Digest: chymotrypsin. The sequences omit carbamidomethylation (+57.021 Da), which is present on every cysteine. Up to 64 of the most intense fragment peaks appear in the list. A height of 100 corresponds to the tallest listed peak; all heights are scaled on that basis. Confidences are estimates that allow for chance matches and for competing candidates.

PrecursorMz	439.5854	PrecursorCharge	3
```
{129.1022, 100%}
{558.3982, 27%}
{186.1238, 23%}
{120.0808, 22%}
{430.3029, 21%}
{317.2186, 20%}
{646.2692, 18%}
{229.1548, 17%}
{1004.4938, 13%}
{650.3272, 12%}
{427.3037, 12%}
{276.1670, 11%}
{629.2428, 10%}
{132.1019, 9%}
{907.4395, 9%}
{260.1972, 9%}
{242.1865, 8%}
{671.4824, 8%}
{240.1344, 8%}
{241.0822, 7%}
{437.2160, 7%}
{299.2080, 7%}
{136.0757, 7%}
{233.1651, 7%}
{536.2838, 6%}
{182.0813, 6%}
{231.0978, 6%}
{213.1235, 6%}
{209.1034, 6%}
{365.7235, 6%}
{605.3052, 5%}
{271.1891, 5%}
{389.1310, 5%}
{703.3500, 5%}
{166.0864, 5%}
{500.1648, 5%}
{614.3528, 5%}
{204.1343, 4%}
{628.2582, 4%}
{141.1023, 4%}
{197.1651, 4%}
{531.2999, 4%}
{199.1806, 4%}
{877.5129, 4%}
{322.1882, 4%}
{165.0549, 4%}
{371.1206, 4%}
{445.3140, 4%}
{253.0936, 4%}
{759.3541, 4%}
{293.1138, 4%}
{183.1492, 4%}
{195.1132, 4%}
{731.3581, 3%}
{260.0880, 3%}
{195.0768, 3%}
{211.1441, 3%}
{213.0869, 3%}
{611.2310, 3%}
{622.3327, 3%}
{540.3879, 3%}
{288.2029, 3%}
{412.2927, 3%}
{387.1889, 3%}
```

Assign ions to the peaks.
y_1 +L = 132.1019, y_2 +K = 260.1972, y_3 +G = 317.2186, y_4 +L = 430.3029, y_5 +K = 558.3982, y_6 +I = 671.4824, b_3 +KEE = 387.1889, b_6 +GSD = 646.2692, b_7 +I = 759.3541, y_2-H2O = 242.1865, y_3-H2O = 299.2080, y_4-H2O = 412.2927, y_5-NH3²⁺ = 271.1891, b_2-H2O = 240.1344, b_6-H2O = 628.2582, b_6-NH3 = 629.2428, a_7 = 731.3581, internal-GSD = 260.0880, internal-EGSD = 389.1310, internal-KLGK = 427.3037

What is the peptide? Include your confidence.
KEEGSDIKLGKL (high)

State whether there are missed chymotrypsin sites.
Yes, 1; the enzyme did not cut after L9.